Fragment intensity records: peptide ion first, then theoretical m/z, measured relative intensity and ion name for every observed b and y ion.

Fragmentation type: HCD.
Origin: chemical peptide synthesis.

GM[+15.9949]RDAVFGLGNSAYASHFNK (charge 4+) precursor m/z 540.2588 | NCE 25
-----
  (147.113, 50) [y1]
  (235.122, 30) [y6^3]
  (261.156, 40) [y2]
  (274.118, 40) [b5^2]
  (323.652, 90) [b6^2]
  (397.187, 70) [b7^2]
  (399.188, 10) [y11^3]
  (408.224, 30) [y3]
  (425.697, 60) [b8^2]
  (433.711, 50) [y7^2]
  (436.883, 70) [y12^3]
  (455.890, 20) [y13^3]
  (469.230, 60) [y8^2]
  (476.192, 30) [b4]
  (482.239, 60) [b9^2]
  (504.913, 360) [y14^3]
  (510.750, 10) [b10^2]
  (512.746, 120) [y9^2]
  (545.283, 40) [y4]
  (547.229, 220) [b5]
  (569.767, 140) [y10^2]
  (598.278, 870) [y11^2]
  (611.288, 20) [b12^2]
  (632.315, 110) [y5]
  (646.298, 710) [b6]
  (646.806, 10) [b13^2]
  (654.820, 310) [y12^2]
  (683.331, 1000) [y13^2]
  (703.352, 140) [y6]
  (756.865, 620) [y14^2]
  (793.366, 120) [b7]
  (850.388, 210) [b8]
  (866.416, 170) [y7]
  (937.453, 60) [y8]
  (963.472, 10) [b9]
  (1024.485, 50) [y9]
  (1138.528, 20) [y10]
  (1195.549, 40) [y11]
-----

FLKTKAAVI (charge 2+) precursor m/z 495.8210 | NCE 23
-----
  (132.102, 180) [y1]
  (231.170, 230) [y2]
  (261.160, 450) [b2]
  (365.745, 670) [y7^2]
  (380.739, 60) [b7^2]
  (389.255, 60) [b3]
  (422.287, 180) [y8^2]
  (430.274, 880) [b8^2]
  (602.387, 410) [y6]
  (689.434, 60) [b6]
  (730.482, 1000) [y7]
  (760.472, 260) [b7]
  (843.566, 90) [y8]
  (859.540, 190) [b8]
-----

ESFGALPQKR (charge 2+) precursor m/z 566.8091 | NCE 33
-----
  (175.119, 100) [y1]
  (217.082, 70) [b2]
  (303.214, 30) [y2]
  (321.208, 40) [y5^2]
  (356.727, 20) [y6^2]
  (385.238, 100) [y7^2]
  (421.172, 20) [b4]
  (431.272, 30) [y3]
  (458.772, 210) [y8^2]
  (492.209, 40) [b5]
  (502.288, 90) [y9^2]
  (528.325, 1000) [y4]
  (641.409, 290) [y5]
  (712.446, 170) [y6]
  (769.468, 530) [y7]
  (916.536, 150) [y8]
  (1003.568, 20) [y9]
-----